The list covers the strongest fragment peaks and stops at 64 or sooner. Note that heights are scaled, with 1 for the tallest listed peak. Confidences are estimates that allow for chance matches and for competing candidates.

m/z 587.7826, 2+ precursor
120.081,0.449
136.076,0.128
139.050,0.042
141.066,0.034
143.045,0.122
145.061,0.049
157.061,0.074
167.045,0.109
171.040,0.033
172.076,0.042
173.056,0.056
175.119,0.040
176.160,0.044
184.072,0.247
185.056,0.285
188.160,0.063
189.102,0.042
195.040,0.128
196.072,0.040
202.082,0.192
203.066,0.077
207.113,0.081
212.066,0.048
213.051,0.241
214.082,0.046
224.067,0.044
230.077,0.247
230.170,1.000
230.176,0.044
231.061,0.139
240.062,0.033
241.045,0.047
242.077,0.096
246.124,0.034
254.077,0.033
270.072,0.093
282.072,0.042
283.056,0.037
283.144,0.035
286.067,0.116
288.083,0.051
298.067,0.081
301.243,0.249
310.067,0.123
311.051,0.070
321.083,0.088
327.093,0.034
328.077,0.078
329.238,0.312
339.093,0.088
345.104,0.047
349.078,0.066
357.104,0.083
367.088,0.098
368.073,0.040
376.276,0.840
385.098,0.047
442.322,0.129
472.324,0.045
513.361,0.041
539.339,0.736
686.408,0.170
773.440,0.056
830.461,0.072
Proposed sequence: NDDGSFYK[TMT6plex]
Probability correct: 99%
Modified residues: a TMT 6/10/11-plex tag on K8 | Molecular formula: C49[13C]4H76N11[15N]O18 | Monoisotopic mass: 1173.5505 Da | Explained intensity: 57% | Bond coverage: 6 of 7 | Protein: Replication factor C subunit 1 (Gnf1, P35600) | Protein positions: 474-481 | Measured neutral mass: 1173.551 Da
Fragment matches: immonium F (120.081), immonium Y (136.076), GS internal (145.061), DG internal (173.056), a2 (202.082), DD-28 internal (203.066), b2-18 (212.066), b2-17 (213.051), b2 (230.077), intact tag (230.170), DD internal (231.061), DDG internal (288.083), b3-18 (327.093), b3-17 (328.077), b3 (345.104), y1 (376.276), b4-17 (385.098), y2 (539.339), y3 (686.408), y4 (773.440), y5 (830.461)

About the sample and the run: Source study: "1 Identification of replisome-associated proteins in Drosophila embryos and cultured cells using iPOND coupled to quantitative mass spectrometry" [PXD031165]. Organism of origin: Drosophila melanogaster. iPOND (isolation of proteins on nascent DNA) coupled to TMT quantitative proteomics was used to identify replication fork-associated proteins in post-MZT Drosophila embryos and cultured S2 cells. EdU pulse-labelled samples were compared with thymidine chase controls across biological replicates multiplexed in one TMT experiment per system. Recorded for this sample: material: whole embryos; time: 3-5 h after egg laying (post-MZT); extract: iPOND streptavidin pull-down of EdU-labelled nascent chromatin; multiplexed conditions: EdU pulse and thymidine chase replicates. Cleaved with trypsin. Fragmentation was carried out by HCD.